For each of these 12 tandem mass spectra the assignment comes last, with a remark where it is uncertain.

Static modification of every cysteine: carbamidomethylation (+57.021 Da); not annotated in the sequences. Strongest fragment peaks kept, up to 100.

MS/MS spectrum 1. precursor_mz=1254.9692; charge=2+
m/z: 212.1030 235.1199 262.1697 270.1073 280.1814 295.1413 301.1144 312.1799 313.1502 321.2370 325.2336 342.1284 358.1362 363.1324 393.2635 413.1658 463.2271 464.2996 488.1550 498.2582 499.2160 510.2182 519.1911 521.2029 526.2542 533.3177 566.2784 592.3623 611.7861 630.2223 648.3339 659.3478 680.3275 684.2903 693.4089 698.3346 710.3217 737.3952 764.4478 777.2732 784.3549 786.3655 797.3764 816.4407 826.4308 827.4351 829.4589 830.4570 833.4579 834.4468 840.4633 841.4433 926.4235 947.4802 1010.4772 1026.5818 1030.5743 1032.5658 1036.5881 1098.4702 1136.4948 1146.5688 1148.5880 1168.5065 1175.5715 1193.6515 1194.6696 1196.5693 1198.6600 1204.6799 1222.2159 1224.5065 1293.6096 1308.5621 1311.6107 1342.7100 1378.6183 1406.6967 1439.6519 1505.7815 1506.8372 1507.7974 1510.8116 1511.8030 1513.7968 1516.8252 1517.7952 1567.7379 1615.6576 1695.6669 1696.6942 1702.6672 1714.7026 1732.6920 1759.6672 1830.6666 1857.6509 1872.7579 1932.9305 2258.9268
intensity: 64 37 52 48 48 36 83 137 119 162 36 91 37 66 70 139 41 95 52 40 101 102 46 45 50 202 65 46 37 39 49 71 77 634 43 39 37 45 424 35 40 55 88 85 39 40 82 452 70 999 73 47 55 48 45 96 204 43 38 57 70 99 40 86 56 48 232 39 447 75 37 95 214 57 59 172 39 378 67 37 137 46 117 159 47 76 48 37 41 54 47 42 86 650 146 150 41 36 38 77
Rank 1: SNSSYLGSDEM(ox)GS(ph)GDELPCDMR(+6)
Confidence: 0.85
Other possibilities: none
Modifications: oxidation on M11, phosphorylation on S13 and a heavy SILAC label on R22
Error: +0.6 ppm
Explained intensity: 13%
Residues whose order the peaks leave open: S1-L6, G7-S13, G14-D15, P18-D20, M21-R22
Ions assigned: y2 312.18, b4-H2O 358.14, b5-H2O 521.20, y5 684.29, y6 797.38, y7 926.42, y9 1098.47, y11-H3PO4 1224.51, y15-H3PO4 1702.67, y16-H3PO4 1759.67, y16 1857.65, y17-H3PO4 1872.76

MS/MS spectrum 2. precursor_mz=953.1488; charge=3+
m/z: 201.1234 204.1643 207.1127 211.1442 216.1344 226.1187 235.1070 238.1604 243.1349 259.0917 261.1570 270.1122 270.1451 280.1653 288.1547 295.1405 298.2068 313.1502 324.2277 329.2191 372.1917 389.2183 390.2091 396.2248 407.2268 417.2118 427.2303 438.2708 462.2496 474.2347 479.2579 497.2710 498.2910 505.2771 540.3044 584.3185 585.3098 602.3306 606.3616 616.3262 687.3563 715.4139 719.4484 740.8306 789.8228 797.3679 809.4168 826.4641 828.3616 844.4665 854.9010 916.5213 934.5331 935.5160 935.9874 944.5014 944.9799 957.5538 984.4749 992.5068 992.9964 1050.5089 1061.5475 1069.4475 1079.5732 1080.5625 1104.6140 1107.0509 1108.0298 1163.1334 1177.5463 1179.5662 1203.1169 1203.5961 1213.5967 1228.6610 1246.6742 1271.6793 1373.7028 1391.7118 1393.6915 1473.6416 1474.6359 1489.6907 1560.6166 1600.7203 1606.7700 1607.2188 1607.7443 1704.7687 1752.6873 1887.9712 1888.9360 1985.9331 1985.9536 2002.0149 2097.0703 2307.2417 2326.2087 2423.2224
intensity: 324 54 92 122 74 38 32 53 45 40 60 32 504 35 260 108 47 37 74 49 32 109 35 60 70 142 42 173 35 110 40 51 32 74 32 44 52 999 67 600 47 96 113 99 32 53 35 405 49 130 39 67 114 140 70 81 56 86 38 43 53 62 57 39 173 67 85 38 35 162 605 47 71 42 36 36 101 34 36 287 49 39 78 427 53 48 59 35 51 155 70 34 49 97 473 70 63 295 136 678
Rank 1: SLSFPILNPALSQPSQPSS(ph)PLPGSHGR(+6)
Confidence: 0.90
Other possibilities: SLSFPILNPALSQPSQPS(ph)SPLPGSHGR(+6), 0.10
Too few site-determining ions to place the modification firmly.
Modifications: phosphorylation on S19 and a heavy SILAC label on R27
Error: -0.7 ppm
Explained intensity: 57%
Residues whose order the peaks leave open: S1-L2, P5-I6, P9-L11, S12-Q13, P14-Q16, P17-S19, P20-L21, P22-G23, S24-H25, G26-R27
Ions assigned (first sequence): b2 201.12, int SF-CO 207.11, int PI 211.14, int QP 226.12, int SF 235.11, y2 238.16, b3-H2O 270.15, b3 288.15, int SQP-H2O 295.14, int SQP 313.15, int PIL 324.23, int LNPA 396.22, b4-H2O 417.21, int PILN 438.27, y4 462.25, int PALSQ 497.27, int PILNPA 606.36, y6 616.33, y8 826.46, y19-H3PO4++ 944.50, y19-H2O++ 984.47, y20++ 1050.51, y11-H3PO4 1079.57, y21++ 1107.05, y23-H3PO4++ 1163.13, y11 1177.55, y23-H2O++ 1203.12, y23-NH3++ 1203.60, y14-H3PO4 1391.71, y14 1489.69, y15-NH3 1600.72, y16 1704.77, y19-H3PO4 1887.97, y19 1985.95, y20-H3PO4 2002.01, y23 2423.22

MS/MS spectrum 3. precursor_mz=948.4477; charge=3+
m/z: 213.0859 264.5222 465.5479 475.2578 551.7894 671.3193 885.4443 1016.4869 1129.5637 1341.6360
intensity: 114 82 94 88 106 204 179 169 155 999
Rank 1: LPPLNSDIGGSS(ph)ANVPDLMDEFIAER(+6)
Confidence: 0.20
Other possibilities: LPPLNSDIGGS(ph)SANVPDLMDEFIAER(+6), 0.20; LPPLNS(ph)DIGGSSANVPDLMDEFIAER(+6), 0.20
Too few site-determining ions to place the modification firmly.
Ions assigned (first sequence): int PD 213.09, y11++ 671.32, y7 885.44, y8 1016.49, y9 1129.56, y11 1341.64

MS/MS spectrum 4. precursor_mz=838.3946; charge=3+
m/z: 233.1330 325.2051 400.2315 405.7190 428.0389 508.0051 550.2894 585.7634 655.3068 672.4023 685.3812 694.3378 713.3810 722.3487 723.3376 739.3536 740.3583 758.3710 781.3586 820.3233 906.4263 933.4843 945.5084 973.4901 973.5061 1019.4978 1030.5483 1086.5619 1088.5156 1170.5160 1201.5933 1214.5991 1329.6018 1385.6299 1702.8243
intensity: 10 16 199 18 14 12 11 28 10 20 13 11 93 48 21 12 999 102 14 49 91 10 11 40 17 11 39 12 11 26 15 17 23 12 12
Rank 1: R(+6)HQDGLPYIDDS(ph)PSSSPHLSSK(+4)
Confidence: 0.90
Other possibilities: none
Modifications: a heavy SILAC label on R1, phosphorylation on S12 and a SILAC label on K22
Error: -0.4 ppm
Explained intensity: 17%
Residues whose order the peaks leave open: R1-L6, D11-S12, P17-L19, S20-K22
Ions assigned: y3 325.21, b7++ 405.72, y11-H3PO4++ 550.29, y6 672.40, a6 685.38, b6 713.38, y9 933.48, b8 973.49, y10 1030.55, b9 1086.56, b10 1201.59, y12-H3PO4 1214.60, y13-H3PO4 1329.60, b12-H3PO4 1385.63, y16-H3PO4 1702.82

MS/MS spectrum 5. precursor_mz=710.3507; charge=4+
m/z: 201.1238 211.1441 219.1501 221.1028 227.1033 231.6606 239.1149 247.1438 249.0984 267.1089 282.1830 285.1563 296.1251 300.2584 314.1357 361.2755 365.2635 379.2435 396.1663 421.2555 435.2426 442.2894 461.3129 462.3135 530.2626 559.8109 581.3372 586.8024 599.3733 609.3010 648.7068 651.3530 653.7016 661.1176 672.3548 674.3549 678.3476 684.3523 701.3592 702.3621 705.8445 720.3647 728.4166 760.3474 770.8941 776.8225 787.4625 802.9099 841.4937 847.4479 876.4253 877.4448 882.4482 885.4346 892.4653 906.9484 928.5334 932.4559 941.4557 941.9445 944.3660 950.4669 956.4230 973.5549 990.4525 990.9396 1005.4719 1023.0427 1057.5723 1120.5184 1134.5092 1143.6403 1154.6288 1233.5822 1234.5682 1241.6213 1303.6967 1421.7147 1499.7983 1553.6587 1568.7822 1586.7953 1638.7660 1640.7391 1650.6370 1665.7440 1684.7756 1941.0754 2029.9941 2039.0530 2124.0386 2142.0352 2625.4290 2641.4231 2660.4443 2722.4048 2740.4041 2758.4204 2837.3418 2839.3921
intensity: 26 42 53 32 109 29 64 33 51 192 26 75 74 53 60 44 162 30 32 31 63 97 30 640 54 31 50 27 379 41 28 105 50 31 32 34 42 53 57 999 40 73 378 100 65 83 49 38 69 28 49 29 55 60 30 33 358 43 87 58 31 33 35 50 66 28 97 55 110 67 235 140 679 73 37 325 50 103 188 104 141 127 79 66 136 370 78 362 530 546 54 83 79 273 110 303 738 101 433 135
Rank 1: R(+6)GSQPST(ph)PR(+6)LS(ph)PTFPESIEHPLAR(+6)
Confidence: 0.85
Other possibilities: R(+6)GSQPS(ph)TPR(+6)LS(ph)PTFPESIEHPLAR(+6), 0.10
Too few site-determining ions to place the modification firmly.
Modifications: a heavy SILAC label on R1, phosphorylation on T7, a heavy SILAC label on R9, phosphorylation on S11 and a heavy SILAC label on R24
Error: -0.8 ppm
Explained intensity: 53%
Residues whose order the peaks leave open: R1-Q4, P5-T7, P8-R9, P12-T13, L22-R24
Ions assigned (first sequence): int SI 201.12, int PL 211.14, int PE 227.10, y4++ 231.66, int EH-CO 239.11, int EH-H2O 249.10, int EH 267.11, int PLA 282.18, int PES-H2O 296.13, int PES 314.14, y3 365.26, y7++ 421.26, b4 435.24, y4 462.31, b9++ 530.26, b10++ 586.80, y5 599.37, y11++ 651.35, b7-H3PO4 702.36, precursor-H2O++++ 705.84, b13-H3PO4++ 720.36, y6 728.42, b13-H2O++ 760.35, y7 841.49, b16-H3PO4++ 906.95, y8 928.53, b17-H3PO4++ 950.47, b17-H2O++ 990.45, b17-NH3++ 990.94, y9 1057.57, b19++ 1120.52, y10 1154.63, b11-H3PO4 1241.62, y13 1499.80, b14-H3PO4 1586.80, b14 1684.78, y17-H3PO4 1941.08, y17 2039.05, b19-H3PO4 2142.04

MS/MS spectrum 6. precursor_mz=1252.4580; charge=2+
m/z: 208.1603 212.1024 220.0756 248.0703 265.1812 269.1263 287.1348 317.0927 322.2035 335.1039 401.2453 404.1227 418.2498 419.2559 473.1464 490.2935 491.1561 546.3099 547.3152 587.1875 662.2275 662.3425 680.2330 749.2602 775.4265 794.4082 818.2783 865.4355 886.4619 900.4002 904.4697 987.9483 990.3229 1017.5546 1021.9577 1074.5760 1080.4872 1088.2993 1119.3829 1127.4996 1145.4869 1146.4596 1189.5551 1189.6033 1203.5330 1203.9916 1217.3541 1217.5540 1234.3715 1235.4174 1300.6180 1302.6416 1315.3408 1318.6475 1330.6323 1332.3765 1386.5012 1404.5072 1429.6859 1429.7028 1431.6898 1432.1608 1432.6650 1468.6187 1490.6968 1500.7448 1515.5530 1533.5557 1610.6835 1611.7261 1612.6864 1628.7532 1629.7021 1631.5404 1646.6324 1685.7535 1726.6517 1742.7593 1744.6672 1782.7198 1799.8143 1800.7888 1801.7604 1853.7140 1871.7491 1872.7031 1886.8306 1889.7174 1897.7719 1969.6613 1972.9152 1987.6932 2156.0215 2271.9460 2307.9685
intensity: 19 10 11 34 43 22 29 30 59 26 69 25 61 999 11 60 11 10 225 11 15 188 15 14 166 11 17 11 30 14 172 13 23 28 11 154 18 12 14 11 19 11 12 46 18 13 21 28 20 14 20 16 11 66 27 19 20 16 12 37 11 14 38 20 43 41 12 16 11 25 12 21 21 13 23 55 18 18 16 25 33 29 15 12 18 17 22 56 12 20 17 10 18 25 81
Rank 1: CSSSSGGGS(ph)S(ph)GDEDGLELDGAPGGGK(+4)
Confidence: 0.65
Other possibilities: CSSS(ph)SGGGSS(ph)GDEDGLELDGAPGGGK(+4), 0.15; CSSSS(ph)GGGSS(ph)GDEDGLELDGAPGGGK(+4), 0.10
Too few site-determining ions to place the modification firmly.
Ions assigned (first sequence): y2 208.16, int PGG 212.10, a2 220.08, b2 248.07, y3 265.18, int PGGG 269.13, b3-H2O 317.09, y4 322.20, b3 335.10, b4-H2O 404.12, y5 419.26, y6 490.29, b5-H2O 491.16, y7 547.32, b8-H2O 662.23, y8 662.34, b8 680.23, b9-H3PO4 749.26, y9 775.43, y10-H2O 886.46, y10 904.47, y11 1017.55, y12 1074.58, b12-H3PO4 1088.30, y13 1189.60, b13-H3PO4 1217.35, y14 1318.65, b14-H3PO4 1332.38, y16 1490.70, y21-H3PO4 1897.77, b21-H3PO4 1987.69

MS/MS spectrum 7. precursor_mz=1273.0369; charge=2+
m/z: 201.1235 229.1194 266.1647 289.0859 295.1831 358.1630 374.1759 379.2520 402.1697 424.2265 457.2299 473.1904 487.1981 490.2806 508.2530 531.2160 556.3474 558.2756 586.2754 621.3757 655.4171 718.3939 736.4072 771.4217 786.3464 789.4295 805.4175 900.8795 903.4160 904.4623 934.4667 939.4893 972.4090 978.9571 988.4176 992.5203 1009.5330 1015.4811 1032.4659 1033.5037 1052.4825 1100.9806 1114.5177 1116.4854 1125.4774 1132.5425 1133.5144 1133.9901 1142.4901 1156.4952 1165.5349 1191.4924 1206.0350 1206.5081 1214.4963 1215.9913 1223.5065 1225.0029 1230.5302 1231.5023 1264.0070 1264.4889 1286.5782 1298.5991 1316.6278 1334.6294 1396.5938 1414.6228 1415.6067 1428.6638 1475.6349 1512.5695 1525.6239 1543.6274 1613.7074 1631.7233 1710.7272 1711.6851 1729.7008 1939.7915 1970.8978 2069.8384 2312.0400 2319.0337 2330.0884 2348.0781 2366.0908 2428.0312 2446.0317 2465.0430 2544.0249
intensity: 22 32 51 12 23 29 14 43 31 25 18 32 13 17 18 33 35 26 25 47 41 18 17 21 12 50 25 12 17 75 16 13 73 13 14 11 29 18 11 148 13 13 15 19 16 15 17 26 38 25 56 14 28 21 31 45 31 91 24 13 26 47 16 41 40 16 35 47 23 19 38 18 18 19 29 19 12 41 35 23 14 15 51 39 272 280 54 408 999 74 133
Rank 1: VEEDLK(+4)ADEPSS(ph)EES(ph)DLEIDK(+4)
Confidence: 0.60
Other possibilities: VEEDLK(+4)ADEPS(ph)SEES(ph)DLEIDK(+4), 0.35
Too few site-determining ions to place the modification firmly.
Ions assigned (first sequence): a2 201.12, b2 229.12, y2 266.16, b3 358.16, y3 379.25, b4 473.19, y4-H2O 490.28, b5 586.28, y5 621.38, b6 718.39, y6 736.41, b7-H2O 771.42, b7 789.43, y7-H3PO4 805.42, y7 903.42, b8 904.46, y8-H3PO4 934.47, b9-H2O 1015.48, b9 1033.50, y20-H2O++ 1214.50, y20++ 1223.51, y10-H3PO4 1230.53, y12 1512.57, y13-H3PO4 1543.63, b15-H3PO4 1711.69, y15-H3PO4 1729.70, b17-H3PO4 1939.79, y20 2446.03

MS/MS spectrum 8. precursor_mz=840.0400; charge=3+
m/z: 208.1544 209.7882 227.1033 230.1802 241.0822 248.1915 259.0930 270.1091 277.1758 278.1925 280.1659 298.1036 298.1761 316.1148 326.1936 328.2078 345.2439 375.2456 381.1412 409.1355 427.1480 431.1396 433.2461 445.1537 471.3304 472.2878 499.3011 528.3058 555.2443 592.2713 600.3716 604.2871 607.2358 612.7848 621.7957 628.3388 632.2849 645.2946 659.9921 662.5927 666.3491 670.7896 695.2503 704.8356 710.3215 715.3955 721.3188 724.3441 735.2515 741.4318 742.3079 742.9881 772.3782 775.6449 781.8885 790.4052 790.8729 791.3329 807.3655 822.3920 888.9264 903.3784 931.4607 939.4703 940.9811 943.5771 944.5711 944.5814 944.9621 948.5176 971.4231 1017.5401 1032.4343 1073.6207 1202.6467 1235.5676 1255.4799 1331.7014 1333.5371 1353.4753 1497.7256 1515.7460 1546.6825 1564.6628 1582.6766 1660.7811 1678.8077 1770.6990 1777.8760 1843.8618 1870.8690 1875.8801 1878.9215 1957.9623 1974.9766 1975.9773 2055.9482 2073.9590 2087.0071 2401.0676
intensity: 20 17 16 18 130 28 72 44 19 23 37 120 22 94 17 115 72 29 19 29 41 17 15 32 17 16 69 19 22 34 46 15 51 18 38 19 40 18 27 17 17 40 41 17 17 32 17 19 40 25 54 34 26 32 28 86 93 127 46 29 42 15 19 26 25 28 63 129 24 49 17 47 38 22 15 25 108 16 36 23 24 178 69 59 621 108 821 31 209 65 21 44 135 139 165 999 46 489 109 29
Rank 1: EGEEPTVYS(ph)DEEEPK(+4)DESAR(+6)K(+4)
Confidence: 0.95
Other possibilities: none
Modifications: phosphorylation on S9, a SILAC label on K15, a heavy SILAC label on R20 and a SILAC label on K21
Error: +0.1 ppm
Explained intensity: 51%
Residues whose order the peaks leave open: E1-E3, P5-T6, V7-Y8, S9-D10, P14-K15, S18-K21
Ions assigned: int EP 227.10, int PK(+4) 230.18, int EE-H2O 241.08, int EE 259.09, int PTV-H2O 280.17, b3-H2O 298.10, int PTV 298.18, b3 316.11, b4-H2O 427.15, b4 445.15, y4 471.33, y9-H2O++ 528.31, y5 600.37, y11++ 666.35, y6 715.40, y13++ 807.37, y8 944.57, y9 1073.62, y10 1202.65, y11 1331.70, y13-H3PO4 1515.75, y14-H3PO4 1678.81, y15-H3PO4 1777.88, y15 1875.88, y16-H3PO4 1878.92, y17-H3PO4 1975.98, y17-H2O 2055.95, y17 2073.96

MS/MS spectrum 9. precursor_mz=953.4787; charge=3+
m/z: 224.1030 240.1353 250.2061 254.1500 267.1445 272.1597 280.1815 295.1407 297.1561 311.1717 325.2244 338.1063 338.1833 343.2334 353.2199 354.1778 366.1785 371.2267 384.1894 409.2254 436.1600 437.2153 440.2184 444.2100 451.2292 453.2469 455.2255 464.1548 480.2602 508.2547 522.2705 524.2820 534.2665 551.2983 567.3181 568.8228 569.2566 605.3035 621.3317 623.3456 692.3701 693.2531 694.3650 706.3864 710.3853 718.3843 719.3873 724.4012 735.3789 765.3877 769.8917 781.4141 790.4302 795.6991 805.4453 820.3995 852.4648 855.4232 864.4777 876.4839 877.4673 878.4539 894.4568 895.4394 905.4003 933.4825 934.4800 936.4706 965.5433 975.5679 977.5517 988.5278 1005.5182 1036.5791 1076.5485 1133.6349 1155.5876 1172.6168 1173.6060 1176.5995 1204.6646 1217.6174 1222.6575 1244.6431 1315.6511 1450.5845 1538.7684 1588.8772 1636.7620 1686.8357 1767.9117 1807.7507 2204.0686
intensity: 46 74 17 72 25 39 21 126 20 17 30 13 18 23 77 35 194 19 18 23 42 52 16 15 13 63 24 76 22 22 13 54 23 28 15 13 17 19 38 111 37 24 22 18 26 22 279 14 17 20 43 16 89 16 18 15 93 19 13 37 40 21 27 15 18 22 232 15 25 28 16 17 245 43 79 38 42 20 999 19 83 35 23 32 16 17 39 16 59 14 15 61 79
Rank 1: LASVPAGGAVAVSAAPGS(ph)AAPAAGSAPAAAEEK(+4)
Confidence: 0.95
Other possibilities: none
Modifications: phosphorylation on S18 and a SILAC label on K33
Error: -0.6 ppm
Explained intensity: 64%
Residues whose order the peaks leave open: L1-S3, P5-A9, V10-A15, P16-A19, P27-A28, E32-K33
Ions assigned: int AAP 240.14, b3-H2O 254.15, y5-H2O++ 267.14, b3 272.16, y2 280.18, int AAPG 297.16, int AAPA 311.17, a4 343.23, b4-H2O 353.22, int PAGGA 354.18, b4 371.23, int PAAGS 384.19, y3 409.23, int PAAAE 440.22, int PAGGAV 453.25, int PAAGSA 455.23, int PGS(ph)AA 464.15, y4 480.26, y5-NH3 534.27, y5 551.30, int PAAAEE 569.26, y6-NH3 605.30, b9-H2O 706.39, y7 719.39, b9 724.40, y18-H3PO4++ 769.89, y8 790.43, y9 877.47, y10 934.48, b12-H2O 975.57, y11 1005.52, y12 1076.55, b14-H2O 1133.63, y13-H2O 1155.59, y13 1173.61, b15-H2O 1204.66, y14 1244.64, y18-H3PO4 1538.77, y18 1636.76

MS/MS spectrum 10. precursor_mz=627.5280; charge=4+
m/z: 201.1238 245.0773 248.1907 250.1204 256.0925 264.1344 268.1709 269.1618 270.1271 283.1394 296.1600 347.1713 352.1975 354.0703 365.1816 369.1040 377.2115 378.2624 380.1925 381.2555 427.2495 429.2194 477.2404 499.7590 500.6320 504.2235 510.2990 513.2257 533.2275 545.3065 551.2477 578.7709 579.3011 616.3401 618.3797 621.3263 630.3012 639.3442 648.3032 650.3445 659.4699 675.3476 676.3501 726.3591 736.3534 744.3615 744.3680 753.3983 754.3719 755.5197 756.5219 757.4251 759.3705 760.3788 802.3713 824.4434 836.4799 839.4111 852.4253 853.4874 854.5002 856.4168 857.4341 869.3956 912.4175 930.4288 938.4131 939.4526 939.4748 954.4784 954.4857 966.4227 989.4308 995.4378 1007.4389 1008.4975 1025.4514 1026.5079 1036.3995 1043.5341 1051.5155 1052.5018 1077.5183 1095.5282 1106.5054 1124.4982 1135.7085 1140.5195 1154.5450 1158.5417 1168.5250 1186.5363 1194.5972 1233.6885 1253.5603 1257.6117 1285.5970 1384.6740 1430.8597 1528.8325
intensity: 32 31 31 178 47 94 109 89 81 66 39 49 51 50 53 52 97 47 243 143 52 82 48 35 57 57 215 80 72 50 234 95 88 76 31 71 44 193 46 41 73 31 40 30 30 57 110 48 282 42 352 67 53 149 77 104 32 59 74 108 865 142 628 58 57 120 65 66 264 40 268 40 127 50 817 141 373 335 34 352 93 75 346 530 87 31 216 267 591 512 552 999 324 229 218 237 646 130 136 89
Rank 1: R(+6)LPQDHADSCVVSS(ph)DDEELSR(+6)
Confidence: 0.85
Other possibilities: R(+6)LPQDHADSCVVS(ph)SDDEELSR(+6), 0.15
Too few site-determining ions to place the modification firmly.
Modifications: a heavy SILAC label on R1, phosphorylation on S14 and a heavy SILAC label on R21
Error: -0.2 ppm
Explained intensity: 36%
Residues whose order the peaks leave open: R1-D5, S20-R21
Ions assigned (first sequence): y2 268.17, b6++ 377.21, y3 381.26, y4 510.30, y9-H3PO4++ 513.23, b5 616.34, y5-H2O 621.33, y5 639.34, b13++ 736.35, b6 753.40, y6 754.37, b7 824.44, y7 869.40, y8-H3PO4 938.41, b8 939.47, b9-H2O 1008.50, y9-H3PO4 1025.45, b9 1026.51, y8 1036.40, y10-H3PO4 1124.50, a10 1158.54, b10-H2O 1168.53, b10 1186.54, a11 1257.61, b11 1285.60, b12 1384.67

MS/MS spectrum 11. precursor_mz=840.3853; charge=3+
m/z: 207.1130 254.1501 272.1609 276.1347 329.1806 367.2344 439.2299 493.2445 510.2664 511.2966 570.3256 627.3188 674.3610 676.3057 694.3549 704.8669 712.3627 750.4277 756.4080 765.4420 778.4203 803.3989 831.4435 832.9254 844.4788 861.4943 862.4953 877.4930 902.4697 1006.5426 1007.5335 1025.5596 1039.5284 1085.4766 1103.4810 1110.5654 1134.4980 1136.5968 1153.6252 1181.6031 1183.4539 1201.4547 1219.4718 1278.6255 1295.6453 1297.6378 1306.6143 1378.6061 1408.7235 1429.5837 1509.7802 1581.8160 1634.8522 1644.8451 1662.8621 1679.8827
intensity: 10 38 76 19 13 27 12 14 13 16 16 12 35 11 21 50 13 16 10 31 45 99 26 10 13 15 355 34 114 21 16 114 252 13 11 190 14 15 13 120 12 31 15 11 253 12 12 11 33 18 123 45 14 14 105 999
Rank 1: EK(+4)GSSS(ph)VDEESFQYPSQQATVK(+4)
Confidence: 0.30
Other possibilities: EK(+4)GS(ph)SSVDEESFQYPSQQATVK(+4), 0.25; EK(+4)GSS(ph)SVDEESFQYPSQQATVK(+4), 0.25; EK(+4)GSSSVDEES(ph)FQYPSQQATVK(+4), 0.05
Too few site-determining ions to place the modification firmly.
Ions assigned (first sequence): y7 765.44, y8-H2O 844.48, y8 862.50, y9 1025.56, y10-NH3 1136.60, y10 1153.63, b11-H2O 1201.45, b11 1219.47

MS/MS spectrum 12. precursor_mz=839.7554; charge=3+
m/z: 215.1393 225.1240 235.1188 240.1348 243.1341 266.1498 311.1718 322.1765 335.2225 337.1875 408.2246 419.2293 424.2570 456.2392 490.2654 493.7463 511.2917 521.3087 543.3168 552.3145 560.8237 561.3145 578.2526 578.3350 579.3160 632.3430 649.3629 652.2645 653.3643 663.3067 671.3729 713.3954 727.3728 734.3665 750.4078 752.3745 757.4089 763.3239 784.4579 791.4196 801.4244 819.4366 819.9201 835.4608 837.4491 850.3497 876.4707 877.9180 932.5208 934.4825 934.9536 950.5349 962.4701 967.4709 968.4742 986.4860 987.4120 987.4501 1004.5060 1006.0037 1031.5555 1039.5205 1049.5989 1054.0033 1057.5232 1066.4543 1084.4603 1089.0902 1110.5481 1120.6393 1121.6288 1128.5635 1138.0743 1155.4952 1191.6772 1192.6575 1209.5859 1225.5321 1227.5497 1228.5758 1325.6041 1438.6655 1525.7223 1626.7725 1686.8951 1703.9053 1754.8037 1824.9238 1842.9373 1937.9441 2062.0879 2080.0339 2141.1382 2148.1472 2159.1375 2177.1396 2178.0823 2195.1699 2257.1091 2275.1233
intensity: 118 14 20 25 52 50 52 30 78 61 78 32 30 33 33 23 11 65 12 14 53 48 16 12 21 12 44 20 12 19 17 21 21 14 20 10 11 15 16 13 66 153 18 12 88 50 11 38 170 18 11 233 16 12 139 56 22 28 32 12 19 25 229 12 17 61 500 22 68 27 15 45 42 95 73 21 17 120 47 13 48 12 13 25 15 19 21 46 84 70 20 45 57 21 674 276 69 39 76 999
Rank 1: ELPPAAAIGATSLVAAPHSSSSS(ph)PSK(+4)
Confidence: 0.60
Other possibilities: ELPPAAAIGATSLVAAPHSSSS(ph)SPSK(+4), 0.15; ELPPAAAIGATSLVAAPHSSS(ph)SSPSK(+4), 0.10; ELPPAAAIGATSLVAAPHSS(ph)SSSPSK(+4), 0.10
Too few site-determining ions to place the modification firmly.
Ions assigned (first sequence): a2 215.14, b2-H2O 225.12, int PH 235.12, int PAA 240.13, b2 243.13, int PPA 266.15, int PAAA 311.17, b3-H2O 322.18, y3 335.22, int PPAA 337.19, int PPAAA 408.22, b4-H2O 419.23, int PAAAI 424.26, b5-H2O 490.27, y10-H3PO4++ 493.75, int PPAAAI 521.31, y11++ 578.25, b6 579.32, b7-H2O 632.34, y13++ 663.31, y8-H3PO4 752.37, y7 763.32, y8 850.35, y18++ 877.92, y10-H3PO4 986.49, y9 987.41, y11-H3PO4 1057.52, y10-H2O 1066.45, y10 1084.46, y24-H3PO4++ 1089.09, y12-H3PO4 1128.56, y24++ 1138.07, y11 1155.50, b13 1192.66, y13 1325.60, y15 1525.72, y16 1626.77, y24-H3PO4 2177.14, y23 2178.08, y24-H2O 2257.11, y24 2275.12

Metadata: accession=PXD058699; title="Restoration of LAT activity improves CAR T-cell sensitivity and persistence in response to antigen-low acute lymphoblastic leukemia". The sample analysed here came from Homo sapiens. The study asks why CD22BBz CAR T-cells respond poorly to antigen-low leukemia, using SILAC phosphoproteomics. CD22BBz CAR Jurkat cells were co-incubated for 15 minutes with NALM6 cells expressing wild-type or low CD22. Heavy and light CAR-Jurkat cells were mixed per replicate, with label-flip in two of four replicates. Digestion of the proteins employed trypsin. For these measurements the instrument was Q Exactive HF-X. Charge deconvolution was applied to those fragments whose charge was readable.